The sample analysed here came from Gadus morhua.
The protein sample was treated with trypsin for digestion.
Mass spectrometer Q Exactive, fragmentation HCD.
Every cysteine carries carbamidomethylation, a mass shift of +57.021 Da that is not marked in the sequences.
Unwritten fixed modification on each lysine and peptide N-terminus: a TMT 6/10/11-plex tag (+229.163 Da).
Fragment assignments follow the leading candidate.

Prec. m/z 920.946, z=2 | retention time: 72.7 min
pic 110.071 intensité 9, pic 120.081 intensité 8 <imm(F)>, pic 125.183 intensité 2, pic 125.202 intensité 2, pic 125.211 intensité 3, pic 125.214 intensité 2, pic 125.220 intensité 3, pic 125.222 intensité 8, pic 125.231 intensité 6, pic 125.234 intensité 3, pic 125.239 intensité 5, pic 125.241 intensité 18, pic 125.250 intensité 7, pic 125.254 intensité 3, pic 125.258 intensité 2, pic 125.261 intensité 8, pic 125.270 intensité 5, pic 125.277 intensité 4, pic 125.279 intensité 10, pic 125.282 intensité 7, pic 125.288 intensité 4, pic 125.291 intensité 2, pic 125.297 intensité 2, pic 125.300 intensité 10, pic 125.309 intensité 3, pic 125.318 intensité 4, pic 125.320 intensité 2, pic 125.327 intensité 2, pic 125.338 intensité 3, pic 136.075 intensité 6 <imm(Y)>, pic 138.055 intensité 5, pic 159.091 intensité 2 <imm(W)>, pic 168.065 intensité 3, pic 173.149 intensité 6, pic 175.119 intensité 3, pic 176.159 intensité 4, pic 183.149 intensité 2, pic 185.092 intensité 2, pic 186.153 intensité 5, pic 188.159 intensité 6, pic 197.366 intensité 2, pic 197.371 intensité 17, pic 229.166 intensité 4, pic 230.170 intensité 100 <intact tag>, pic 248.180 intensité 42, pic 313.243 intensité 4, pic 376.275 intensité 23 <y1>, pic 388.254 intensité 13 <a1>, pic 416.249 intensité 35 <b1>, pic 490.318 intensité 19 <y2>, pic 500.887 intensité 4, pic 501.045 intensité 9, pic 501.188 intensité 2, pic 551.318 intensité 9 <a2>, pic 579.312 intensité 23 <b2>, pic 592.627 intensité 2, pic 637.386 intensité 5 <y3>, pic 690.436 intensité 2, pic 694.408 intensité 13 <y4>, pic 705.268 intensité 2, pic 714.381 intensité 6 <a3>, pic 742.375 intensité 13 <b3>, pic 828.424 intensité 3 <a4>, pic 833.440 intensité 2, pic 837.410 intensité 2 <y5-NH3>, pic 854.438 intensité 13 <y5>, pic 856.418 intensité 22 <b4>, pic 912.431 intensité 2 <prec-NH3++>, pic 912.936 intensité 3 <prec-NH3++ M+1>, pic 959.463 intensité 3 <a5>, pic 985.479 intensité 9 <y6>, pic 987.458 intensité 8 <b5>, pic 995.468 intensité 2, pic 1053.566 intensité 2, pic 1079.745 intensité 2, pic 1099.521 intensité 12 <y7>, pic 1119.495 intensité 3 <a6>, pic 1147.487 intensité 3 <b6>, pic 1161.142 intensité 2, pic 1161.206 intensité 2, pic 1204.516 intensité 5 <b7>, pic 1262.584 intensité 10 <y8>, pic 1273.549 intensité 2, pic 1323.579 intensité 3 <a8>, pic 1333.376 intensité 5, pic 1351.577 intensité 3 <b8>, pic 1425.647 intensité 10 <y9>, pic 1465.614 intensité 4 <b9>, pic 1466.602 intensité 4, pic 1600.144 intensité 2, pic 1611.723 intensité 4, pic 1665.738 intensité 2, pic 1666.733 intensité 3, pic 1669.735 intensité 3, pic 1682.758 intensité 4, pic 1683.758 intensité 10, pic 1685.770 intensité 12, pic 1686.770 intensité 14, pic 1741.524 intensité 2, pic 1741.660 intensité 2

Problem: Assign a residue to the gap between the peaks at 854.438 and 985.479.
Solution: They sit 131.041 apart, and that matches methionine (M) (residue mass 131.040).

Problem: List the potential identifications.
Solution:
1) WYYNMCGFNK, 0.99

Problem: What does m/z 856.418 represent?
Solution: Peak m/z 856.418 -> b4: the first 4 residues (WYYN), charge 1+.

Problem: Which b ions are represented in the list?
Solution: b1, b2, b3, b4, b5, b6, b7, b8 and b9.